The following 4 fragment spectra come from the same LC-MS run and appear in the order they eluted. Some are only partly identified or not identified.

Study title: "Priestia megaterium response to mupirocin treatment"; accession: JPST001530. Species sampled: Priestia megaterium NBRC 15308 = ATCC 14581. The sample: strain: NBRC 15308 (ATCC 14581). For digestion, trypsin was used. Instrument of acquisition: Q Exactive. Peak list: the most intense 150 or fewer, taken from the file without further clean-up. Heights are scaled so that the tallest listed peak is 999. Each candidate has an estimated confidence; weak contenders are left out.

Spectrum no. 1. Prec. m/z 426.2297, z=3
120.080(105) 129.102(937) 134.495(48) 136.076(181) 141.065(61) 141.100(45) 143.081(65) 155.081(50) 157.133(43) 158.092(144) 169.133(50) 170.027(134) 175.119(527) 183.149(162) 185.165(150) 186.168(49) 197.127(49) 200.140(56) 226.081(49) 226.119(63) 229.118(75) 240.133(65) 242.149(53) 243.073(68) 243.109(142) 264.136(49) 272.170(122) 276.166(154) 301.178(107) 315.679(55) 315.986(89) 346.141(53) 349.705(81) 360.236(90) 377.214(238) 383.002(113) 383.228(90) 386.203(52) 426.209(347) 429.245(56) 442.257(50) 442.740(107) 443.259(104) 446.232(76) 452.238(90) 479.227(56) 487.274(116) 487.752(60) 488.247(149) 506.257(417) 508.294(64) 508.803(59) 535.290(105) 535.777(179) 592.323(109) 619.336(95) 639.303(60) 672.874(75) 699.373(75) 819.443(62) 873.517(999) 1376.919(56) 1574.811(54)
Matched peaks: 175.12 [y1], 276.17 [y2], 377.21 [y3], 506.26 [y4], 619.34 [y5], 229.12 [b2], 158.09 [y1-NH3], 488.25 [y4-H2O]
Proposed peptide: VEKDSVIETTR
Probability: 98%
Other possibilities: -
Molecular formula: C53H93N15O21
Residues whose order the peaks leave open: V1-E2, K3-V6

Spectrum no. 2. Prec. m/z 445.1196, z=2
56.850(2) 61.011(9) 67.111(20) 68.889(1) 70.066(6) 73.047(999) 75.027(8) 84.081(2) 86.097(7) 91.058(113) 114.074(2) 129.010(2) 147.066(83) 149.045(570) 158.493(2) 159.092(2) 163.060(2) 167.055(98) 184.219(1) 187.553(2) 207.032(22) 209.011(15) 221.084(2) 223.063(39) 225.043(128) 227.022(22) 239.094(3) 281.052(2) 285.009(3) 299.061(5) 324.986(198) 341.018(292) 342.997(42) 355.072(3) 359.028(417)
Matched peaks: nothing assigned
Proposed peptide: unknown

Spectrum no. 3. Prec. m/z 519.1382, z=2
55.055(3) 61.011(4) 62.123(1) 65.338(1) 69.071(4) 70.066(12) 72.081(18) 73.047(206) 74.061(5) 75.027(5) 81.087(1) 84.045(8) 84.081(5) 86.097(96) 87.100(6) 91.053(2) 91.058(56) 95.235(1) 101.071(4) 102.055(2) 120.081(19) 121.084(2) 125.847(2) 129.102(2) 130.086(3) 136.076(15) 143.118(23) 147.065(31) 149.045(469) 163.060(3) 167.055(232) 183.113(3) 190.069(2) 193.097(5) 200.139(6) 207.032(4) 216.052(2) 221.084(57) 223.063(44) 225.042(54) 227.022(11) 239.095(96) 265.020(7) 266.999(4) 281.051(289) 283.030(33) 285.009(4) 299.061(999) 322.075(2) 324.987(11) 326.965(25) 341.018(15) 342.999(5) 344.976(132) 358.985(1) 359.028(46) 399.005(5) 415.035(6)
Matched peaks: nothing assigned
Proposed peptide: unknown

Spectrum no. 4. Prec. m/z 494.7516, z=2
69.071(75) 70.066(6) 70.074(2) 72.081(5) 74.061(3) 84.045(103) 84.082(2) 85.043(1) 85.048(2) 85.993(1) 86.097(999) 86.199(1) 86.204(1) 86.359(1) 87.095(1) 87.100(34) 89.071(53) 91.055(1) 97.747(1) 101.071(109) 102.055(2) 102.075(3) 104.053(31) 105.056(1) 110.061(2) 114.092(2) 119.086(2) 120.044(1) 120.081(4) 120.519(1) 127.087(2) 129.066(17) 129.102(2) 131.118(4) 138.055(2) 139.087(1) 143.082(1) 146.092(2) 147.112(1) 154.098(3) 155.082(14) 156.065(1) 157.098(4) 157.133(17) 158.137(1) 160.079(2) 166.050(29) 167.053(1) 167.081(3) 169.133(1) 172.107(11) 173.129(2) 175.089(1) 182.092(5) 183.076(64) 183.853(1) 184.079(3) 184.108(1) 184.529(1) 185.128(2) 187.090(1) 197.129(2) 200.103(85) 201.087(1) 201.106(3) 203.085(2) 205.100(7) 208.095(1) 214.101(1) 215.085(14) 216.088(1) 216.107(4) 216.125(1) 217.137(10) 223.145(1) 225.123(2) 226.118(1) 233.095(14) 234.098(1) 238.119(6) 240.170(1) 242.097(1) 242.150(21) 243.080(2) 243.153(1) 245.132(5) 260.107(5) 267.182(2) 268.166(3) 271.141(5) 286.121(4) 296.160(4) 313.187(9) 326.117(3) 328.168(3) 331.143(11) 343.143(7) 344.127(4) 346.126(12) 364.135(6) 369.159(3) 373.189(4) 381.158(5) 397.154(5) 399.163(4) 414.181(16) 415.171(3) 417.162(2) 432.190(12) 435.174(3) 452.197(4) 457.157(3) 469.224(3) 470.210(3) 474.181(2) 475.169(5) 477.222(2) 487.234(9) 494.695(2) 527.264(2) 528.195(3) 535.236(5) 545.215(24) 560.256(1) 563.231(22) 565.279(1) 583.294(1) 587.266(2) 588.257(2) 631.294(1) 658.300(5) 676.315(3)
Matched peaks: nothing assigned
Proposed peptide: unidentified